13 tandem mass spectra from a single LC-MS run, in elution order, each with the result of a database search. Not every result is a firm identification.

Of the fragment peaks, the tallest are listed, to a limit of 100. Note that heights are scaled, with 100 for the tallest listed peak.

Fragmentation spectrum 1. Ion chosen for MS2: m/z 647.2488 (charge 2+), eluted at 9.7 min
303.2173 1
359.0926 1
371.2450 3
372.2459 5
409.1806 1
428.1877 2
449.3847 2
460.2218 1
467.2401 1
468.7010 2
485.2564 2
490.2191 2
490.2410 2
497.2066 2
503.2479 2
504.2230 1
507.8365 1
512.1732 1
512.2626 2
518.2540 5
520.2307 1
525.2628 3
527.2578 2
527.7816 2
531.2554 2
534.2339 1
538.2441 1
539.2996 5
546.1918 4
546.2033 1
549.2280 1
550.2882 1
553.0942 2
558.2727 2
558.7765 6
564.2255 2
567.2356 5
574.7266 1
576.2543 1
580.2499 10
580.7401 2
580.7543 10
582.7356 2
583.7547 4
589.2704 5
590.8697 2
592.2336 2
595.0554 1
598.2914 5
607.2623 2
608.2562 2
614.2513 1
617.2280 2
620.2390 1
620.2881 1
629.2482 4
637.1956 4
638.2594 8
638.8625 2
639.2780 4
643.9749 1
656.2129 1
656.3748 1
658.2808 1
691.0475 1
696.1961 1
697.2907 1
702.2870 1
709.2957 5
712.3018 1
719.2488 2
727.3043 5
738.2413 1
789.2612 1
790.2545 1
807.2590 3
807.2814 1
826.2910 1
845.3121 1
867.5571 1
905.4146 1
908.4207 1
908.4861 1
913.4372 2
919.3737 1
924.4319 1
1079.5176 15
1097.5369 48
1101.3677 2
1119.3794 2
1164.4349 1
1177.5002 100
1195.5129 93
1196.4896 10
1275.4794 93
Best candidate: ESSRDT(+79.97)S(+79.97)PVR
Certainty: 75%
Other candidates: ESS(+79.97)RDTS(+79.97)PVR, 10%; ES(+79.97)SRDTS(+79.97)PVR, 5%
The doubt is over which residue is modified.
Assigned peaks under the best match:
  371.25 y3
  460.22 b4
  490.22 y8-H3PO4++
  520.23 y4-H2O
  538.24 y4
  582.74 y9++
  638.26 prec-H2O++
  658.28 b6-H3PO4
  719.25 y5
  738.24 b6-H2O
  1101.37 b9-H2O
  1119.38 b9
  1164.43 y9

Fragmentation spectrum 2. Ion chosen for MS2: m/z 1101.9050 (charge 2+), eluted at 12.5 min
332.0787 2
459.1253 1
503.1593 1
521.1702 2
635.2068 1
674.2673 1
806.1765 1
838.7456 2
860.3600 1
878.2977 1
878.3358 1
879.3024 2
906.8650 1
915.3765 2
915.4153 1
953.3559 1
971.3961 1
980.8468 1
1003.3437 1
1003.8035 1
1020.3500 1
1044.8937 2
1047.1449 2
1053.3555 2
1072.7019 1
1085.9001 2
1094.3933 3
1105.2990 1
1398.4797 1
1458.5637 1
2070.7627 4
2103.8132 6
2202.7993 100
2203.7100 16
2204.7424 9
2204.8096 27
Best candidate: LEGDRSEGS(+79.97)GQENENEDEE
Certainty: 35%
Other candidates: LEGDRS(+79.97)EGSGQENENEDEE, 25%
The doubt is over which residue is modified.
Assigned peaks under the best match:
  503.16 y4-H2O
  521.17 y4
  635.21 y5
  878.30 y7
  980.85 y17++
  2202.80 prec

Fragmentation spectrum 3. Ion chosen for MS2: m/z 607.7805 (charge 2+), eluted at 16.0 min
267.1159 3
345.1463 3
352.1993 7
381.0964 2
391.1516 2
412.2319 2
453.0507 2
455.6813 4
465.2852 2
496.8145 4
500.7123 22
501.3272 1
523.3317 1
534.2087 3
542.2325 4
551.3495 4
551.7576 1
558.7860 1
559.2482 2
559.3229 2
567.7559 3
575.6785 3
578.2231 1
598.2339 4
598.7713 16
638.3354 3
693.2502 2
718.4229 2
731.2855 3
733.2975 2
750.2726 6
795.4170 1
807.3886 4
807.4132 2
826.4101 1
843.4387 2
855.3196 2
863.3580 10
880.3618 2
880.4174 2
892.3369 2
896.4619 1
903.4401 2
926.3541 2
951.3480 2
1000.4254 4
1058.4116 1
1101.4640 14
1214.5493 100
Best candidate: ITHIGDTSY(+79.97)K
Certainty: 99%
Modifications: phosphorylation on Y9
Precursor mass error: +6.9 ppm
Explained intensity: 69%
Assigned peaks:
  352.20 b3
  465.29 b4
  500.71 y8++
  542.23 y9-H2O++
  558.79 prec-H3PO4++
  578.22 y4
  598.77 prec-H2O++
  693.25 y5
  750.27 y6
  863.36 y7
  1000.43 y8
  1101.46 y9
  1214.55 prec

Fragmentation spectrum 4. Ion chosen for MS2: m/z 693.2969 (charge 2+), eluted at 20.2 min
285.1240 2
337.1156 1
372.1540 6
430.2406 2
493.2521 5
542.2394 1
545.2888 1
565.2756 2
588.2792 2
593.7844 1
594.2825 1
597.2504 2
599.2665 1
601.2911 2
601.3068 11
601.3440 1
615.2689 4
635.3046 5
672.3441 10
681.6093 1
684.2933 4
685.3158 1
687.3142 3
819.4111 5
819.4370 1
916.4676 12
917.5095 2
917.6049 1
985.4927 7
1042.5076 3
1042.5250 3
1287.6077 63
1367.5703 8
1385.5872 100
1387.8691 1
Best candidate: TGSGS(+79.97)PFAGNSPAR
Certainty: 99%
Modifications: phosphorylation on S5
Precursor mass error: +1.4 ppm
Explained intensity: 64%
Assigned peaks:
  285.12 b4-H2O
  372.15 b5-H3PO4
  430.24 y4
  493.25 y10-H3PO4++
  542.24 y10++
  565.28 y12-H3PO4++
  593.78 y13-H3PO4++
  594.28 y13-H3PO4++ iso1
  601.31 y6
  672.34 y7
  684.29 prec-H2O++
  687.31 b8-H3PO4
  819.41 y8
  916.47 y9
  985.49 y10-H3PO4
  1042.51 y11-H3PO4
  1385.59 prec

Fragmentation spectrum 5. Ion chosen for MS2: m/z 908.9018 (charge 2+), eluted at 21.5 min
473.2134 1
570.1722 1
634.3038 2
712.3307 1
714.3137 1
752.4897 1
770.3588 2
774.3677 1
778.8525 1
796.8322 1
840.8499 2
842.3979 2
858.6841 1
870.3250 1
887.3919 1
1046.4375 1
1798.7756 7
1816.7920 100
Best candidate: FNQTY(+79.97)QLAHGTAEEK
Certainty: 80%
Other candidates: FNQT(+79.97)YQLAHGTAEEK, 10%
The doubt is over which residue is modified.
Assigned peaks under the best match:
  473.21 b4-H2O
  634.30 y6
  714.31 y12++
  842.40 y8
  1046.44 b8
  1816.79 prec

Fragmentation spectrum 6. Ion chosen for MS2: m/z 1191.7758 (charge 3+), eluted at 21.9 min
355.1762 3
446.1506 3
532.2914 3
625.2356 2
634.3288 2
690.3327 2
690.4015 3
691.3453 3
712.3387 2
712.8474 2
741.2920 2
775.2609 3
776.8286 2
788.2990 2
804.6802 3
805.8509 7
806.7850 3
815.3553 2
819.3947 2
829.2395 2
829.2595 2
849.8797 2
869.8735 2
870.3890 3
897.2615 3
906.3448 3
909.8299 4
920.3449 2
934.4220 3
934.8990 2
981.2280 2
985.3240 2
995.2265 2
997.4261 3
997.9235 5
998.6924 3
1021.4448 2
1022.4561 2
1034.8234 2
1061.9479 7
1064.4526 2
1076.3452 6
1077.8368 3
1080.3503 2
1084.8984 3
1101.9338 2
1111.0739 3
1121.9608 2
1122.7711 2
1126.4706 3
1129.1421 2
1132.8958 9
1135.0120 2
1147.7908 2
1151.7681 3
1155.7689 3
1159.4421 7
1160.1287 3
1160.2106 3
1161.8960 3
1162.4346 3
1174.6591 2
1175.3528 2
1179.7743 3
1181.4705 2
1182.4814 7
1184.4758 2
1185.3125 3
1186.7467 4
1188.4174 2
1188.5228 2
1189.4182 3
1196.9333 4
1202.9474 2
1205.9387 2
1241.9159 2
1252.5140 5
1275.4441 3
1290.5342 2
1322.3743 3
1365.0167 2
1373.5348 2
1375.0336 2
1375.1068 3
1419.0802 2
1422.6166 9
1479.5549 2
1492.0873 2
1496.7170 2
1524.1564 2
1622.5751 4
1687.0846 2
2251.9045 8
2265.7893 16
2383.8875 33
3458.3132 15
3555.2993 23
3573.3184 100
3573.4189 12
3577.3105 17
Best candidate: EGGGDSS(+79.97)ASS(+79.97)PTEEEQEQGEIGAC(+57.02)SDEGTAQEGK
Certainty: 35%
Other candidates: EGGGDS(+79.97)SASS(+79.97)PTEEEQEQGEIGAC(+57.02)SDEGTAQEGK, 35%; EGGGDSSAS(+79.97)S(+79.97)PTEEEQEQGEIGAC(+57.02)SDEGTAQEGK, 10%
The doubt is over which residue is modified.
Assigned peaks under the best match:
  690.33 y7
  819.39 y8
  897.26 b10-H3PO4
  934.42 y9
  995.23 b10
  997.43 y19++
  997.92 y19++ iso1
  1021.44 y10
  1022.46 y10 iso1
  1061.95 y20++
  1126.47 y21++
  1181.47 y11
  1182.48 y22-NH3++
  1252.51 y12
  1322.37 b13
  1365.02 y25-NH3++
  1373.53 y25++
  1422.62 y14
  2251.90 y21
  3573.32 prec

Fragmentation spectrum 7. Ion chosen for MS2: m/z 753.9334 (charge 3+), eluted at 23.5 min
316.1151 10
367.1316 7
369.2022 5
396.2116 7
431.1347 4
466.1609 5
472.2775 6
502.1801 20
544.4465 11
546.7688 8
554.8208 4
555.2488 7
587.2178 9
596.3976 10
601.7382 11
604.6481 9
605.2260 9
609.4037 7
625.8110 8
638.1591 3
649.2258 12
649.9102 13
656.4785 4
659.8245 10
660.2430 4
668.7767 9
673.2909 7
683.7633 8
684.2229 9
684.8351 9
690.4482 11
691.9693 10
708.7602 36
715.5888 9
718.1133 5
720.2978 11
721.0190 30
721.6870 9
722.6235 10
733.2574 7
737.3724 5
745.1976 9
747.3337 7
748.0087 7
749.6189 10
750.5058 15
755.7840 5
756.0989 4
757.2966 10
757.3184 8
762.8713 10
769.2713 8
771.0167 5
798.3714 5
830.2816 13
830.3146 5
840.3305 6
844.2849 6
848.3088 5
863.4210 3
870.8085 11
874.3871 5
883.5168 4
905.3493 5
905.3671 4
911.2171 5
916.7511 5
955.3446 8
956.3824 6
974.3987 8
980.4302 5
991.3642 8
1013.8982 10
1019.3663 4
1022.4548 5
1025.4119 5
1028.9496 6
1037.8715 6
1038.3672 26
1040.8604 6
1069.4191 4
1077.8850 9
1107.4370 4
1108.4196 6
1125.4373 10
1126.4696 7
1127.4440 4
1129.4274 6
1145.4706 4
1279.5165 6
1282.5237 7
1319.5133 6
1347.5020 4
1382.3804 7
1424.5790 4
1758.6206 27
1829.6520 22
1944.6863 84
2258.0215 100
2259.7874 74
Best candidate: DAEDAVY(+79.97)GRDGY(+79.97)DYDGYR
Certainty: 75%
Other candidates: DAEDAVY(+79.97)GRDGYDY(+79.97)DGYR, 5%
The doubt is over which residue is modified.
Assigned peaks under the best match:
  316.12 b3
  431.13 b4
  502.18 b5
  673.29 y5
  708.76 y11++
  715.59 y17+++
  830.28 y12++
  844.28 b7
  870.81 y13-H2O++
  1758.62 y13
  1829.65 y14
  1944.69 y15
  2259.79 prec

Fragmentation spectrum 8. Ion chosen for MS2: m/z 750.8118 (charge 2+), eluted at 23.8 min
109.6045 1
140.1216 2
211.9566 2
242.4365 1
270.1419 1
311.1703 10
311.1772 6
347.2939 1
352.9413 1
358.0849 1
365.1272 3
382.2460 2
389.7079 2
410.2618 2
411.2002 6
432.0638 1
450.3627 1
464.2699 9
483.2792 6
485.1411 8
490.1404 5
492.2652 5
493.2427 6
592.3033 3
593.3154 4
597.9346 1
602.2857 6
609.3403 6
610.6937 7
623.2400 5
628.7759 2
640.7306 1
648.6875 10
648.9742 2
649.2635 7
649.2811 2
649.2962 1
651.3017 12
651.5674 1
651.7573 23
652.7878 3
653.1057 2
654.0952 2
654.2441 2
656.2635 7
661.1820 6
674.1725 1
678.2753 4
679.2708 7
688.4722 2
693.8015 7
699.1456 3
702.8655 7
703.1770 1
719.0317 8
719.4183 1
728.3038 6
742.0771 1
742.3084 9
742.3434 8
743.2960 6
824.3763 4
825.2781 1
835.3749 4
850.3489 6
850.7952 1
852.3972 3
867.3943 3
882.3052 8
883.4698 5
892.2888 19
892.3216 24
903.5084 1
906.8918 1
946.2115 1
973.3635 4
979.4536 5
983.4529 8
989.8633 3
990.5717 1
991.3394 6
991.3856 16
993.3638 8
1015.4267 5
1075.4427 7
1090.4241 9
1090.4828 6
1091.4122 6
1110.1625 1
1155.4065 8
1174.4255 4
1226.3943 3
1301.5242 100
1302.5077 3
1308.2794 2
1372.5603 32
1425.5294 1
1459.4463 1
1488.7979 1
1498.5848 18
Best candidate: GAAPNVVY(+79.97)TY(+79.97)TGK
Certainty: 98%
Modifications: phosphorylation on Y8 and phosphorylation on Y10
Precursor mass error: -0.6 ppm
Explained intensity: 36%
Assigned peaks:
  311.17 int. PNV
  411.20 b5
  492.27 b6-H2O
  493.24 b6-NH3
  592.30 b7-NH3
  609.34 b7
  649.26 y5
  678.28 y11-NH3++
  742.31 prec-NH3++
  892.29 y6
  973.36 y7-H2O
  1090.42 y8
  1301.52 y10
  1372.56 y11

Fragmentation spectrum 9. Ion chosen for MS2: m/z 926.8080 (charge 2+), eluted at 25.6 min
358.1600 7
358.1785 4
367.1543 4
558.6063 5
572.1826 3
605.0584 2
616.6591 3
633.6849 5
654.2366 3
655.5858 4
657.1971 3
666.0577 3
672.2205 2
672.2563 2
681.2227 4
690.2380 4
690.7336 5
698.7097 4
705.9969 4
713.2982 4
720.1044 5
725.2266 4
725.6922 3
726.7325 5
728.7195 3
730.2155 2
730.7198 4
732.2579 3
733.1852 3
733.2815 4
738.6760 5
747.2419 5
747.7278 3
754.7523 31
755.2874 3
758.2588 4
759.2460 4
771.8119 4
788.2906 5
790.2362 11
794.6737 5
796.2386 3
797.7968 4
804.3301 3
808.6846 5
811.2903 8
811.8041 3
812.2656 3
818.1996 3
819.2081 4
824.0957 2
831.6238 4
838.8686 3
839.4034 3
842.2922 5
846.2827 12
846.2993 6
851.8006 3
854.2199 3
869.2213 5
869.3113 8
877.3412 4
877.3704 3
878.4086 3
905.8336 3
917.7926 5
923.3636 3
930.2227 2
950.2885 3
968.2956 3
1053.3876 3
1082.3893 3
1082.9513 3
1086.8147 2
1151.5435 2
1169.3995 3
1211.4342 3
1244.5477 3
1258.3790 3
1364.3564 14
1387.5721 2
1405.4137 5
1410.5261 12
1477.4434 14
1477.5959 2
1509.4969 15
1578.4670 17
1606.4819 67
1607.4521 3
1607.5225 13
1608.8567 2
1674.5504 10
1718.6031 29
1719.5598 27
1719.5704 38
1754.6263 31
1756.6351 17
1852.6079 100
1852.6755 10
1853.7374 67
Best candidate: NSATC(+57.02)HS(+79.97)EDS(+79.97)DLEID
Certainty: 35%
Other candidates: NS(+79.97)ATC(+57.02)HSEDS(+79.97)DLEID, 30%; NSAT(+79.97)C(+57.02)HSEDS(+79.97)DLEID, 15%
The doubt is over which residue is modified.
Assigned peaks under the best match:
  358.16 y3-H2O
  616.66 b10-NH3++
  633.68 b11-H3PO4++
  654.24 b6-NH3
  690.24 b12-H3PO4++
  690.73 b12-H3PO4++ iso1
  730.22 b12-H2O++
  730.72 b12-NH3++
  754.75 b13-H3PO4++
  811.29 b14-H3PO4++
  869.31 b8-H3PO4
  917.79 prec-H2O++
  950.29 b8-NH3
  1364.36 b11
  1477.44 b12
  1606.48 b13
  1719.56 b14
  1852.61 prec

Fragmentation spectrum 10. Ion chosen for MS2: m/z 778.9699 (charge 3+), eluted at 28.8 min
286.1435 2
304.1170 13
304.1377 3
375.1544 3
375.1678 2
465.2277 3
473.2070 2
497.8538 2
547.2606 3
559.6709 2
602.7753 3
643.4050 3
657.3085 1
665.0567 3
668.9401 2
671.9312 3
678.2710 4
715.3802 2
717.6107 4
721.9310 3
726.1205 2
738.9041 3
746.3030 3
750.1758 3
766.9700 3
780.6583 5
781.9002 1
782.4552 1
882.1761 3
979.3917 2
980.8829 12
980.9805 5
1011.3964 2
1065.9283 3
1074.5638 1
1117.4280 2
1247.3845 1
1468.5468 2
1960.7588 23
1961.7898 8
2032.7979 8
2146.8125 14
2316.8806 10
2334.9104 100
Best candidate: TSDAPY(+79.97)DSADDWSEHISSSGK
Certainty: 70%
Other candidates: TSDAPYDSADDWS(+79.97)EHISSSGK, 15%
The doubt is over which residue is modified.
Assigned peaks under the best match:
  304.12 b3
  375.15 b4
  465.23 y5
  715.38 y7
  746.30 prec-H3PO4+++
  980.88 y17++
  1117.43 y20++
  1960.76 y17
  2146.81 y19
  2334.91 prec

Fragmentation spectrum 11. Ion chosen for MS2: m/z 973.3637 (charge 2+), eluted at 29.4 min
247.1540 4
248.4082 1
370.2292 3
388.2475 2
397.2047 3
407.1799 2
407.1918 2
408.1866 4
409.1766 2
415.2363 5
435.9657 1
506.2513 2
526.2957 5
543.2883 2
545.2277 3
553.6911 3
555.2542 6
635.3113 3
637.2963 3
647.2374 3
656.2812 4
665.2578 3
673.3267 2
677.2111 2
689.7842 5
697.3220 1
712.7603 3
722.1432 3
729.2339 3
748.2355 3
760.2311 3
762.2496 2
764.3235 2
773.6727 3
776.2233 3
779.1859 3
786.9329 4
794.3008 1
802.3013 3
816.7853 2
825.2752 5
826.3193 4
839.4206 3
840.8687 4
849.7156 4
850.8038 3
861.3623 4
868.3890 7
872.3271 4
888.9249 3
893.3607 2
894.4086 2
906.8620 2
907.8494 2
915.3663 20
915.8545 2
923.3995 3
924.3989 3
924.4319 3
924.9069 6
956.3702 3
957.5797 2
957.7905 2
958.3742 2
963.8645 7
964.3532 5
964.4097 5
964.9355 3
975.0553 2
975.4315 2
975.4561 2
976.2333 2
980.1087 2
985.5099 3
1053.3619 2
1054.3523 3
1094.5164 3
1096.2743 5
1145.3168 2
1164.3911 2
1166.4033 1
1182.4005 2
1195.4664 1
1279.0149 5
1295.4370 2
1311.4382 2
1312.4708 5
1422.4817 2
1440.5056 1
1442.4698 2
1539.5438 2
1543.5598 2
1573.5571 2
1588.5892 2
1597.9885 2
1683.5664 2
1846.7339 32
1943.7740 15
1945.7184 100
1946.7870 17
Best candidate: VFC(+57.02)VEEEDS(+79.97)ESS(+79.97)LQK
Certainty: 55%
Other candidates: VFC(+57.02)VEEEDSES(+79.97)S(+79.97)LQK, 30%
The doubt is over which residue is modified.
Assigned peaks under the best match:
  407.18 b3
  506.25 b4
  555.25 y4
  764.32 b6
  893.36 b7
  964.35 prec-H2O++
  1053.36 y8
  1164.39 y9-H2O
  1182.40 y9
  1311.44 y10
  1422.48 y11-H2O
  1440.51 y11
  1539.54 y12
  1573.56 b13-H3PO4
  1945.72 prec

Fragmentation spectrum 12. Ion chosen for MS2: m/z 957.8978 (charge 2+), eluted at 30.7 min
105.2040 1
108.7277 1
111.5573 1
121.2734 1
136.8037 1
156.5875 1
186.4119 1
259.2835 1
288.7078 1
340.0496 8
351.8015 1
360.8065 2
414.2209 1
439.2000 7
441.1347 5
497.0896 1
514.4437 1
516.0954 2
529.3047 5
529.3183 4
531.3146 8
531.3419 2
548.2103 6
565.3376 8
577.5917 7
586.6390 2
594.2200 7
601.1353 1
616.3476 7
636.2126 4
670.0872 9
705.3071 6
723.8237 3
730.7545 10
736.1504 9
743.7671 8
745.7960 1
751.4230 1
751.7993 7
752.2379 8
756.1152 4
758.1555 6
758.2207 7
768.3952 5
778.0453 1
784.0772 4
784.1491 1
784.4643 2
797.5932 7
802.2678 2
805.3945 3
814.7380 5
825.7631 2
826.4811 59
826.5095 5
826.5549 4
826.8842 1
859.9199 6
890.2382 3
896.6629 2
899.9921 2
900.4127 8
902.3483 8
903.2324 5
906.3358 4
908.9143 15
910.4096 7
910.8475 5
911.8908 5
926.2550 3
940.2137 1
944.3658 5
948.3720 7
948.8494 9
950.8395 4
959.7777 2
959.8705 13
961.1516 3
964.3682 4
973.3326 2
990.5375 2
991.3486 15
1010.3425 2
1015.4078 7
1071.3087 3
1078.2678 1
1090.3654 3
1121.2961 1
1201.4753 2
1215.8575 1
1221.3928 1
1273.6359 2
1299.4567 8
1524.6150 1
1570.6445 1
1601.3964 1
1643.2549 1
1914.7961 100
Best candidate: S(+79.97)SSVGSSS(+79.97)SYPISPAVSR
Certainty: 25%
Other candidates: S(+79.97)SSVGSSSS(+79.97)YPISPAVSR, 20%; S(+79.97)SSVGSS(+79.97)SSYPISPAVSR, 15%; S(+79.97)SSVGS(+79.97)SSSYPISPAVSR, 10%
The doubt is over which residue is modified.
Assigned peaks under the best match:
  441.13 b4
  529.30 y5
  565.34 int. PISPAV
  616.35 y6
  826.48 y8
  908.91 prec-H3PO4++
  926.26 b9
  991.35 b10-H3PO4
  1071.31 b10-H2O
  1201.48 b12-H3PO4
  1299.46 b12
  1914.80 prec

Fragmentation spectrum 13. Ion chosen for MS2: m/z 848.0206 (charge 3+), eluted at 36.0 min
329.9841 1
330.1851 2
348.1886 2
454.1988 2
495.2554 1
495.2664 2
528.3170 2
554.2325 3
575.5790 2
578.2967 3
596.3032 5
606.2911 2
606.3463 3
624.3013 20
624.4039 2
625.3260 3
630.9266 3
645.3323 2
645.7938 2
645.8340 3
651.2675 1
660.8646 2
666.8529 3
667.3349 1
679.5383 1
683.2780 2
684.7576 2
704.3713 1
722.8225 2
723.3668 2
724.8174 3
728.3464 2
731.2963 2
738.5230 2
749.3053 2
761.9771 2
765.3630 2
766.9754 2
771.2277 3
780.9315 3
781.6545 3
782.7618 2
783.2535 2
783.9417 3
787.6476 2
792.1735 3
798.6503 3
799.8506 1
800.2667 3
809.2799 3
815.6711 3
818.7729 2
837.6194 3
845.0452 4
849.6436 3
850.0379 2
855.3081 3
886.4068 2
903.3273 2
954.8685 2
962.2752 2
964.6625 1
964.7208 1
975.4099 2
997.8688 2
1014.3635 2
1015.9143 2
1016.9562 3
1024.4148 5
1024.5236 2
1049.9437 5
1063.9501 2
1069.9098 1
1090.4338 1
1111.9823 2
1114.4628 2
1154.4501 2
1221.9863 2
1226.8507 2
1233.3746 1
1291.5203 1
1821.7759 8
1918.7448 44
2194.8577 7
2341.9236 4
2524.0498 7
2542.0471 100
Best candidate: VTFFEPGSGDENGTS(+79.97)NKEDEFR
Certainty: 40%
Other candidates: VTFFEPGSGDENGT(+79.97)SNKEDEFR, 15%; VTFFEPGS(+79.97)GDENGTSNKEDEFR, 10%
The doubt is over which residue is modified.
Assigned peaks under the best match:
  330.19 b3-H2O
  348.19 b3
  495.26 b4
  596.30 a5
  606.29 b5-H2O
  624.30 b5
  975.41 y18-H3PO4++
  1221.99 y21++
  1918.74 y17
  2194.86 y19
  2341.92 y20
  2542.05 prec

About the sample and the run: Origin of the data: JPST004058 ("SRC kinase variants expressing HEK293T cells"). Organism(s): Homo sapiens. Sample details: strain: HEK293T; material: cell lysate; extract: TiO2 phosphopeptide enrichment. Enzyme used for proteolysis: trypsin.